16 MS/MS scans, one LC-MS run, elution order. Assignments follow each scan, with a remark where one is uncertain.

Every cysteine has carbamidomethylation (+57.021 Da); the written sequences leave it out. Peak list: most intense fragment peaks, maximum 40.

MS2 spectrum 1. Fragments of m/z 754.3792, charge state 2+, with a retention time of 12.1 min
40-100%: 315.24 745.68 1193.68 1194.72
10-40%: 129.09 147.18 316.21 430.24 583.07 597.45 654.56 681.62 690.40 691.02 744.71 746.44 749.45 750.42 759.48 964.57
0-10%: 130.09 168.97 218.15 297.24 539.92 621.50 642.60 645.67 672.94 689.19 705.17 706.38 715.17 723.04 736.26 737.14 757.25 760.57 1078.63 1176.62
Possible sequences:
* RGYVASDSKNDPAK - 90%
Fragment assignments:
m/z 147.18: y1
m/z 218.15: y2
m/z 315.24: y3
m/z 430.24: y4
m/z 759.48: y7
m/z 749.45: b7
m/z 964.57: b9
m/z 1078.63: b10
m/z 539.92: b10(2+)
m/z 1193.68: b11
m/z 597.45: b11(2+)
m/z 681.62: b13(2+)
m/z 297.24: y3-H2O
m/z 1176.62: b11-NH3
m/z 129.09: a1 or y1-H2O
m/z 745.68: parent-H2O(2+)
m/z 750.42: b7+i
m/z 760.57: y7+i
m/z 1194.72: b11+i

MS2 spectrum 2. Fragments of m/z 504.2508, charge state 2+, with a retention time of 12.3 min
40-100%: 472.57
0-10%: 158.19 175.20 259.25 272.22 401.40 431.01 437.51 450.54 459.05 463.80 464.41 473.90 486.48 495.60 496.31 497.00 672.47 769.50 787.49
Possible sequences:
* RDELM(ox)ATR - 90%
Fragment assignments:
m/z 175.20: y1
m/z 401.40: b3
m/z 495.60: parent-H2O(2+)

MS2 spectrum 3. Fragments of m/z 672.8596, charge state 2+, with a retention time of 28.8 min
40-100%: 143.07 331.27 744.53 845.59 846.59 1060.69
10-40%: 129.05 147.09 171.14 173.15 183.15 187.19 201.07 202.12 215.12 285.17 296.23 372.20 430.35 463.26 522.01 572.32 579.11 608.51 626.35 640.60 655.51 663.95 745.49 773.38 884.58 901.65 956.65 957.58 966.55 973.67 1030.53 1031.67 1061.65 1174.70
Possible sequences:
* GLNSQTGQEVALK - 99%
Fragment assignments:
m/z 147.09: y1
m/z 331.27: y3
m/z 430.35: y4
m/z 744.53: y7
m/z 845.59: y8
m/z 973.67: y9
m/z 1060.69: y10
m/z 1174.70: y11
m/z 171.14: b2
m/z 285.17: b3
m/z 372.20: b4
m/z 129.05: y1-H2O
m/z 522.01: y10-H2O(2+)
m/z 143.07: a2
m/z 663.95: parent-H2O(2+)
m/z 745.49: y7+i
m/z 846.59: y8+i
m/z 1061.65: y10+i

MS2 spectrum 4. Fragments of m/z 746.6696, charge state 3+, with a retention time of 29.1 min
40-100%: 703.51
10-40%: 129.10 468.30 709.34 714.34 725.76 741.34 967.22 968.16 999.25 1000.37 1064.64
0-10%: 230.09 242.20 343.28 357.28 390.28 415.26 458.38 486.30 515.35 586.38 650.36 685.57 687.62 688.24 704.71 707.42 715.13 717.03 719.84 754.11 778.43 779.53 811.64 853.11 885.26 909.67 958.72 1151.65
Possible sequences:
* LKDLM(ox)DSFNENHQAEAM(ox)GR - 99%
Fragment assignments:
m/z 650.36: y6
m/z 778.43: y7
m/z 458.38: y8(2+)
m/z 515.35: y9(2+)
m/z 754.11: y13(2+)
m/z 811.64: y14(2+)
m/z 999.25: y17(2+)
m/z 709.34: y18(3+)
m/z 242.20: b2
m/z 357.28: b3
m/z 714.34: b6-H2O
m/z 468.30: y12-H2O(3+) or y12-NH3(3+)

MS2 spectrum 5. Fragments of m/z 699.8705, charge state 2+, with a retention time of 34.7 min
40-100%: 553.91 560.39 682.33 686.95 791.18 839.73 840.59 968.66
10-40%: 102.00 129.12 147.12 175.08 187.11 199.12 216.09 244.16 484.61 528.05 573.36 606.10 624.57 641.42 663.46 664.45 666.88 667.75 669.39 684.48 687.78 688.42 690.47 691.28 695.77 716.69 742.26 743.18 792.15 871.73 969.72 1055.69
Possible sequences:
* SQQSPGGALGLAAGGK - 90%
Fragment assignments:
m/z 147.12: y1
m/z 573.36: y7
m/z 871.73: y11
m/z 968.66: y12
m/z 1055.69: y13
m/z 216.09: b2
m/z 129.12: y1-H2O
m/z 187.11: y2-NH3
m/z 244.16: y3-NH3
m/z 669.39: y8-NH3
m/z 199.12: b2-NH3
m/z 969.72: y12+i

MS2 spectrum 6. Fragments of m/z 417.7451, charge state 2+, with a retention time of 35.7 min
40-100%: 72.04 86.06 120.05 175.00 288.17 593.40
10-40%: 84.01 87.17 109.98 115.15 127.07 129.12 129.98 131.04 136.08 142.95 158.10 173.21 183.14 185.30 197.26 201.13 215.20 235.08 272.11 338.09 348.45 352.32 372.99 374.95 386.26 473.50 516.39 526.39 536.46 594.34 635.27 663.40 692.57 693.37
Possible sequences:
* AAVGTFLR - 99%
Fragment assignments:
m/z 175.00: y1
m/z 288.17: y2
m/z 536.46: y4
m/z 593.40: y5
m/z 692.57: y6
m/z 142.95: b2
m/z 158.10: y1-NH3
m/z 115.15: a2
m/z 72.04: imm(V)
m/z 86.06: imm(L/I)
m/z 120.05: imm(F)
m/z 594.34: y5+i

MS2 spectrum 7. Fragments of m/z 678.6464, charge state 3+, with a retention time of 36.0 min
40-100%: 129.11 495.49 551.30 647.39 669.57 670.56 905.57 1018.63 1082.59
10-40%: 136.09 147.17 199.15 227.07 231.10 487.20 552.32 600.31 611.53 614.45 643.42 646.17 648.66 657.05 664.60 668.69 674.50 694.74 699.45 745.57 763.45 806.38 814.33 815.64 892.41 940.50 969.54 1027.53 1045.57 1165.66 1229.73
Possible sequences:
* IEAHYEAGSSPEVIDNM(ox)R - 90%
Fragment assignments:
m/z 551.30: y4
m/z 763.45: y6
m/z 892.41: y7
m/z 495.49: y8(2+)
m/z 646.17: y12(2+)
m/z 614.45: b5
m/z 814.33: b7
m/z 1045.57: b10
m/z 647.39: y5-NH3
m/z 940.50: b9-H2O
m/z 1027.53: b10-H2O
m/z 136.09: imm(Y)
m/z 552.32: y4+i

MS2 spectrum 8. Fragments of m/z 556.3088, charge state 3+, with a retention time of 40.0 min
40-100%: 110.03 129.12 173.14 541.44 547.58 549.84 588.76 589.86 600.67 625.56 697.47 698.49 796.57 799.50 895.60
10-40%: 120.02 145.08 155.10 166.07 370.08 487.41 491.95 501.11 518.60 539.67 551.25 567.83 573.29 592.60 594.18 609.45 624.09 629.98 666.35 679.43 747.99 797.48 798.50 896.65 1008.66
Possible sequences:
* ATVDNSAIVVGVHGTVK - 99%
Fragment assignments:
m/z 541.44: y5
m/z 697.47: y7
m/z 796.57: y8
m/z 895.60: y9
m/z 1008.66: y10
m/z 747.99: y15(2+)
m/z 798.50: y16(2+)
m/z 173.14: b2
m/z 129.12: y1-H2O
m/z 145.08: a2
m/z 110.03: imm(H)
m/z 797.48: y8+i
m/z 896.65: y9+i

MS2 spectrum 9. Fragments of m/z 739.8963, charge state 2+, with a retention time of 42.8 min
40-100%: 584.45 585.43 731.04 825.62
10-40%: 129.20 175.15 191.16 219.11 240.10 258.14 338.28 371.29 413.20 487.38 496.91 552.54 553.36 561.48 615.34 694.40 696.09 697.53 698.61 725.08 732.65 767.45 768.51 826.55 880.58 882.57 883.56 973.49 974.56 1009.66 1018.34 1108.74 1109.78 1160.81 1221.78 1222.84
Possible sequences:
* EKIVEISQVDYR - 99%
Fragment assignments:
m/z 175.15: y1
m/z 338.28: y2
m/z 552.54: y4
m/z 767.45: y6
m/z 880.58: y7
m/z 1108.74: y9
m/z 1221.78: y10
m/z 258.14: b2
m/z 371.29: b3
m/z 1009.66: y8 or b9-NH3
m/z 731.04: parent-H2O(2+)
m/z 1109.78: y9+i

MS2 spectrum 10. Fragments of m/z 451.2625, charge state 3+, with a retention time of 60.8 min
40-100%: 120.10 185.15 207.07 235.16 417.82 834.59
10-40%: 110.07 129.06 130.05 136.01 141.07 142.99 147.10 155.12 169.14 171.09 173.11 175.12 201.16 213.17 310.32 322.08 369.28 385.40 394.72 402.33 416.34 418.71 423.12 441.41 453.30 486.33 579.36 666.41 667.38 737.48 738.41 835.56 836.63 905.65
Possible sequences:
* VISFAPASYLKR - 99%
Fragment assignments:
m/z 175.12: y1
m/z 416.34: y3
m/z 579.36: y4
m/z 666.41: y5
m/z 737.48: y6
m/z 369.28: y6(2+)
m/z 834.59: y7
m/z 417.82: y7(2+)
m/z 905.65: y8
m/z 453.30: y8(2+)
m/z 213.17: b2
m/z 185.15: a2
m/z 120.10: imm(F)
m/z 136.01: imm(Y)
m/z 738.41: y6+i
m/z 835.56: y7+i

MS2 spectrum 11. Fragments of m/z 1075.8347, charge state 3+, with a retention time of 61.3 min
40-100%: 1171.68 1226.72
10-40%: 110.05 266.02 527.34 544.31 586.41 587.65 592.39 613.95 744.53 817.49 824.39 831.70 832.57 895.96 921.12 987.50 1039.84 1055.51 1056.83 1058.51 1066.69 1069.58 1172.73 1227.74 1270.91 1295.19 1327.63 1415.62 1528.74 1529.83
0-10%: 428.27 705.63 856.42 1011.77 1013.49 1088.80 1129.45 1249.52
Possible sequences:
* GSAPDDGDNDREDALPVSSGVPSGVSTVPTGGGR - 90%
Fragment assignments:
m/z 544.31: y6
m/z 744.53: y8
m/z 831.70: y9
m/z 987.50: y11
m/z 1171.68: y13
m/z 586.41: y13(2+)
m/z 1270.91: y14
m/z 428.27: b5
m/z 1415.62: b14
m/z 1528.74: b15
m/z 527.34: y6-NH3
m/z 1327.63: y15 or b13-NH3
m/z 1172.73: y13+i
m/z 1529.83: b15+i

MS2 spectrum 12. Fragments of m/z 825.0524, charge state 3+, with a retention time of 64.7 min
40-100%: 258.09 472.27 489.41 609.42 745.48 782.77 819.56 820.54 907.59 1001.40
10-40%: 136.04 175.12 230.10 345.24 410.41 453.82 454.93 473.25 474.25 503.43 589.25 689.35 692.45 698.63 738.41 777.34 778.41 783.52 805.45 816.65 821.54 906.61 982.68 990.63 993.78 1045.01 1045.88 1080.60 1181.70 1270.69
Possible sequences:
* GAPCSPTSFVAGAGCAYPLHPEAR - 90%
Fragment assignments:
m/z 175.12: y1
m/z 472.27: y4
m/z 609.42: y5
m/z 819.56: y7
m/z 410.41: y7(2+)
m/z 982.68: y8
m/z 1270.69: y11
m/z 782.77: y22(3+)
m/z 1001.40: y19(2+) or b20(2+)
m/z 136.04: imm(Y)

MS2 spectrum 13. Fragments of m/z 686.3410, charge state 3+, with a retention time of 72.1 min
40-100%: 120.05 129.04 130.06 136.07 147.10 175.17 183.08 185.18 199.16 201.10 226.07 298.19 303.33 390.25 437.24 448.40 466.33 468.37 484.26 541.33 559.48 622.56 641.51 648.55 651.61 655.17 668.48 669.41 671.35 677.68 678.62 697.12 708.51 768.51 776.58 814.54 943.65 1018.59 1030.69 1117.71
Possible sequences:
* TSVPQEADLSSGAYLVYEK - 60%
Fragment assignments:
m/z 147.10: y1
m/z 651.61: y5
m/z 814.54: y6
m/z 708.51: y13(2+)
m/z 622.56: b13(2+)
m/z 136.07: imm(Y)

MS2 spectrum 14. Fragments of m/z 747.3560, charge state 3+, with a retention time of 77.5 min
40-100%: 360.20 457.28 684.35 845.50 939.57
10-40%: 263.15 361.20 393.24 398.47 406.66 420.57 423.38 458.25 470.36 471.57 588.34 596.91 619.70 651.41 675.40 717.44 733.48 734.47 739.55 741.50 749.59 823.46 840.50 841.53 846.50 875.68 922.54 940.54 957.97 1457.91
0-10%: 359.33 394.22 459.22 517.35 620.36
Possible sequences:
* FGFQM(ox)NVVPPPPQAEQPPPM(ox) - 90%
Fragment assignments:
m/z 263.15: y2
m/z 360.20: y3
m/z 457.28: y4
m/z 840.50: b7
m/z 939.57: b8
m/z 470.36: b8(2+)
m/z 823.46: b7-NH3
m/z 922.54: b8-NH3
m/z 361.20: y3+i
m/z 458.25: y4+i
m/z 841.53: b7+i
m/z 940.54: b8+i

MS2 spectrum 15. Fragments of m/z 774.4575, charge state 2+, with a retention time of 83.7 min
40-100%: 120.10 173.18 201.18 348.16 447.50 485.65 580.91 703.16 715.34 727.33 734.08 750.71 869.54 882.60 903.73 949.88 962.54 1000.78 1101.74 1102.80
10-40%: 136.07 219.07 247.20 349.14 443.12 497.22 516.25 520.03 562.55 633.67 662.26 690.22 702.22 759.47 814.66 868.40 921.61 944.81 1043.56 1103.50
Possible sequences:
* TVFVTSVSPLLSVAK - 90%
Fragment assignments:
m/z 727.33: y7
m/z 814.66: y8
m/z 1000.78: y10
m/z 1101.74: y11
m/z 201.18: b2
m/z 348.16: b3
m/z 447.50: b4
m/z 173.18: a2
m/z 120.10: imm(F)

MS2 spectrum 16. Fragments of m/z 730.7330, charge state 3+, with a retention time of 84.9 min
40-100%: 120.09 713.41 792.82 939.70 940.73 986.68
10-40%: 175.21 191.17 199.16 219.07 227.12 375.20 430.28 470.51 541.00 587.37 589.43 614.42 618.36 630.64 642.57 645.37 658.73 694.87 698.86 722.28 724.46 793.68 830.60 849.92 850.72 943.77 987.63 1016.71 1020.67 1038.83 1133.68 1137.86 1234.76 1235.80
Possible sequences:
* FASSVDPTTFVVPTPLKLDR - 90%
Fragment assignments:
m/z 175.21: y1
m/z 939.70: y8
m/z 470.51: y8(2+)
m/z 1038.83: y9
m/z 1137.86: y10
m/z 792.82: y14(2+)
m/z 849.92: y15(2+)
m/z 986.68: y18(2+)
m/z 219.07: b2
m/z 830.60: b16(2+)
m/z 724.46: y6-NH3
m/z 1020.67: y9-H2O
m/z 375.20: b4-H2O
m/z 589.43: b6-H2O
m/z 191.17: a2
m/z 120.09: imm(F)
m/z 940.73: y8+i

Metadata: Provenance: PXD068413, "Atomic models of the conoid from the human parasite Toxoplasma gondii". Sample from Toxoplasma gondii. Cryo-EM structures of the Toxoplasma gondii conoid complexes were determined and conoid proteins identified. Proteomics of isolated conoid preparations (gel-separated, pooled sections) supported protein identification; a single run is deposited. The protein sample was treated with trypsin for digestion. The mass spectrometer was Orbitrap Eclipse. Fragment m/z values are accurate only to about 0.5.